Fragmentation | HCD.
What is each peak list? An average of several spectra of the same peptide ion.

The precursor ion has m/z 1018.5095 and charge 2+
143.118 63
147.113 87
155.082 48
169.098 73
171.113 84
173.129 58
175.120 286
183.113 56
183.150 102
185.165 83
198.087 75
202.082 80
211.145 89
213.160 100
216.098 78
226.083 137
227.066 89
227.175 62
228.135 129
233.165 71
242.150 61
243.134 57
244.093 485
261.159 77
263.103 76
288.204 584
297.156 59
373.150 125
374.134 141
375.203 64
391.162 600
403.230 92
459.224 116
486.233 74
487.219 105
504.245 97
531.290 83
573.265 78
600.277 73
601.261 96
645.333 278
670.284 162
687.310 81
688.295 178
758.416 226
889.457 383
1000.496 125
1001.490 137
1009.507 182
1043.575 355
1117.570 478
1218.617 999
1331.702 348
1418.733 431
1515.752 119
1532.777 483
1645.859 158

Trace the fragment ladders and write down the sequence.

The precursor appears at m/z 1018.5095 with charge 2+; its neutral mass is 2035.004 Da.

y series, reading in from the C-terminus, initial value water plus a proton (19.018):
y1 175.120: +156.102 = R
y2 288.204: +113.084 = L/I
y3 403.230: +115.026 = D
y4 531.290: +128.060 = Q
y5 645.333: +114.043 = N
y6 758.416: +113.083 = L/I
y7 889.457: +131.041 = M
y9 1117.570: +228.113 = maybe D + L/I, or E + V, or M + P; order not shown
y10 1218.617: +101.047 = T
y11 1331.702: +113.085 = L/I
y12 1418.733: +87.031 = S
y13 1532.777: +114.044 = N
y14 1645.859: +113.082 = L/I
Subtract the last y ion from the whole peptide (MH+): 390.15 = residues not identified by this step

For the b series, read from the N-terminus and start from a proton (1.007):
b2 244.093: +243.086 = maybe D + Q, or E + N, or G + W; order not shown
b3 391.162: +147.069 = F
b4 504.245: +113.083 = L/I

What the steps support is <243.086>FLNSLT<228.113>MLNQDLR; they leave the rest open. Read L as L or I.

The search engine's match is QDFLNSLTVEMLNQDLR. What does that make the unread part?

243.086: QD, 243.086 by calculation
228.113: VE, 228.111 by calculation
The peptide's calculated mass is 2035.004 Da.

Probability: 99%
Peaks accounted for: y10 1218.617 | b3 391.162 | y2 288.204 | b2 244.093 | y13 1532.777 | y9 1117.570 | y12 1418.733 | y7 889.457 | y11 1331.702 | y1 175.120 | y5 645.333 | y6 758.416 | prec-H2O++ 1009.507 | b6-NH3 688.295 | y14 1645.859 | b3-NH3 374.134 | b2-H2O 226.083 | b9-NH3 1001.490 | int. LN 228.135 | b3-H2O 373.150 | y13-NH3 1515.752 | b4-NH3 487.219 | b4 504.245 | b5-NH3 601.261 | y3 403.230 | b2-NH3 227.066 | y4 531.290 | b6-H2O 687.310 | int. NS 202.082 | a2 216.098 | int. FL 261.159 | int. DF 263.103 | b4-H2O 486.233 | b5-H2O 600.277 | int. FL-CO 233.165 | int. FLN 375.203